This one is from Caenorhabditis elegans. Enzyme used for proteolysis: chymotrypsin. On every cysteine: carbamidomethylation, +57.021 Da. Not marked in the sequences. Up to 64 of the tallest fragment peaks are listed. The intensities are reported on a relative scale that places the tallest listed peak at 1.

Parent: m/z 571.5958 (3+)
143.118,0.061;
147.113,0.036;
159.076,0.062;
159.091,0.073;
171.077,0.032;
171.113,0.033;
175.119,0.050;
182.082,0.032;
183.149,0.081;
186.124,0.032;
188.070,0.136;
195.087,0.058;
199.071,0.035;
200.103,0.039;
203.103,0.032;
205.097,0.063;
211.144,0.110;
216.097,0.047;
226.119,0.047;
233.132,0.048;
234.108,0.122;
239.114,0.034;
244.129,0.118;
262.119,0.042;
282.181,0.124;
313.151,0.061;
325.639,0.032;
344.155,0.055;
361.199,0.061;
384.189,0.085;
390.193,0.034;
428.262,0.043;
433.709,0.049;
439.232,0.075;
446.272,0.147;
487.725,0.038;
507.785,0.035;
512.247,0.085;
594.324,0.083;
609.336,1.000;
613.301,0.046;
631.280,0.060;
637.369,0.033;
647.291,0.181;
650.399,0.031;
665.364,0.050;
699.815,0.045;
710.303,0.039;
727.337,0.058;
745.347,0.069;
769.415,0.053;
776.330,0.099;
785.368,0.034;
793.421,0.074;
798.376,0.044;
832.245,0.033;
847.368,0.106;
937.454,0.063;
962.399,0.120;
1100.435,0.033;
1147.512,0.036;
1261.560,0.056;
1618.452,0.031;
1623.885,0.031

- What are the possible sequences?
  SGLGHNGKDAEGNDRW (99%)

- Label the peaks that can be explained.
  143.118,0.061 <none>;
147.113,0.036 <none>;
159.076,0.062 <none>;
159.091,0.073 <imm. W>;
171.077,0.032 <none>;
171.113,0.033 <none>;
175.119,0.050 <none>;
182.082,0.032 <none>;
183.149,0.081 <none>;
186.124,0.032 <none>;
188.070,0.136 <none>;
195.087,0.058 <none>;
199.071,0.035 <none>;
200.103,0.039 <none>;
203.103,0.032 <none>;
205.097,0.063 <y1>;
211.144,0.110 <none>;
216.097,0.047 <none>;
226.119,0.047 <none>;
233.132,0.048 <none>;
234.108,0.122 <none>;
239.114,0.034 <none>;
244.129,0.118 <none>;
262.119,0.042 <none>;
282.181,0.124 <none>;
313.151,0.061 <none>;
325.639,0.032 <none>;
344.155,0.055 <none>;
361.199,0.061 <y2>;
384.189,0.085 <none>;
390.193,0.034 <none>;
428.262,0.043 <none>;
433.709,0.049 <b9^2>;
439.232,0.075 <none>;
446.272,0.147 <none>;
487.725,0.038 <none>;
507.785,0.035 <none>;
512.247,0.085 <none>;
594.324,0.083 <none>;
609.336,1.000 <none>;
613.301,0.046 <none>;
631.280,0.060 <y11^2>;
637.369,0.033 <none>;
647.291,0.181 <y5>;
650.399,0.031 <none>;
665.364,0.050 <none>;
699.815,0.045 <y12^2>;
710.303,0.039 <none>;
727.337,0.058 <none>;
745.347,0.069 <none>;
769.415,0.053 <none>;
776.330,0.099 <y6>;
785.368,0.034 <none>;
793.421,0.074 <none>;
798.376,0.044 <none>;
832.245,0.033 <none>;
847.368,0.106 <y7>;
937.454,0.063 <b10>;
962.399,0.120 <y8>;
1100.435,0.033 <none>;
1147.512,0.036 <y10>;
1261.560,0.056 <y11>;
1618.452,0.031 <none>;
1623.885,0.031 <none>

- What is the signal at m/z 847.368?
  Ion: y7. m/z: 847.368. Corresponds to the last 7 residues (AEGNDRW), charge 1+.

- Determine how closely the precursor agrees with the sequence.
  The calculated m/z equals 571.5960; accordingly, the error equals -0.4 ppm.